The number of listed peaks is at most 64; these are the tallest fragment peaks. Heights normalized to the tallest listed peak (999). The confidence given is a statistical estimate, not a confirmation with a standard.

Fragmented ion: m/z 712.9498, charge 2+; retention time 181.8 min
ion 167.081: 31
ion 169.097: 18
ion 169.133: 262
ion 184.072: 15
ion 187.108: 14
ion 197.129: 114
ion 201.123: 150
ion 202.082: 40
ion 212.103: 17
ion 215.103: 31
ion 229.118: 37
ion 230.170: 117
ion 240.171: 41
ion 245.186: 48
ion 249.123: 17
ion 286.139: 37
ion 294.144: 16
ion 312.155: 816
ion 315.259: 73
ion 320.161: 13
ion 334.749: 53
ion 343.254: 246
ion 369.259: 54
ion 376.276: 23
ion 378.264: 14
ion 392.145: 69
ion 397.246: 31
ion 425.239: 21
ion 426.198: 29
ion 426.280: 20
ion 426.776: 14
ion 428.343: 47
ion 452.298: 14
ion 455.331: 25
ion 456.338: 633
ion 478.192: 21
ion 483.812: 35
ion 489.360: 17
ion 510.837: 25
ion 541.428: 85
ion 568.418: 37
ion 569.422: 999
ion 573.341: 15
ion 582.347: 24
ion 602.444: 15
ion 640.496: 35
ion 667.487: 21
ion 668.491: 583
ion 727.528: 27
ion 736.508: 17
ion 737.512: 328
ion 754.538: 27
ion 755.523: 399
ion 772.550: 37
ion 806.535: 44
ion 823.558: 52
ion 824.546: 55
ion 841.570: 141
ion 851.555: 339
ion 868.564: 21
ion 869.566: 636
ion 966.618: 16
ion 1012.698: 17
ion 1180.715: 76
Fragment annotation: 245.186 -> y2 +IL | 343.254 -> b1 +(tmt)-L | 456.338 -> b2 +L | 569.422 -> b3 +I | 668.491 -> b4 +V | 755.523 -> b5 +S | 869.566 -> b6 +N | 966.618 -> b7 +P | 1180.715 -> b9 +VD | 737.512 -> b5-18 | 851.555 -> b6-18 | 315.259 -> a1 | 428.343 -> a2 | 541.428 -> a3 | 640.496 -> a4 | 727.528 -> a5 | 841.570 -> a6 | 169.097 -> int. VS-18 | 169.133 -> int. PV-28 | 184.072 -> int. SN-18 | 187.108 -> int. VS | 197.129 -> int. PV | 201.123 -> int. DI-28 | 202.082 -> int. SN | 212.103 -> int. NP | 215.103 -> int. VD | 229.118 -> int. DI | 312.155 -> int. PVD | 425.239 -> int. PVDI | 426.198 -> int. NPVD | 230.170 -> cleaved tag
Best candidate: (tmt)-LLIVSNPVDIL
Probability correct: 0.98
Modifications: a TMT 6/10/11-plex tag on the N-terminus | Explained intensity: 87% | Bond coverage: 8 of 10 | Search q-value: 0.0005 | Observed mass: 1423.885 Da | Order taken from the database: V8-D9

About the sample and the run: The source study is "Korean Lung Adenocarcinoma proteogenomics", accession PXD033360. The sample was taken from Homo sapiens. Sample conditions: material: lung tissue; clinical group: never-smoker lung adenocarcinoma without EGFR or ALK alteration; extract: tryptic peptides, high-pH reversed-phase fraction, global proteome; fraction: 22. Enzyme used for proteolysis: trypsin. Spectra were recorded on Q Exactive using HCD fragmentation.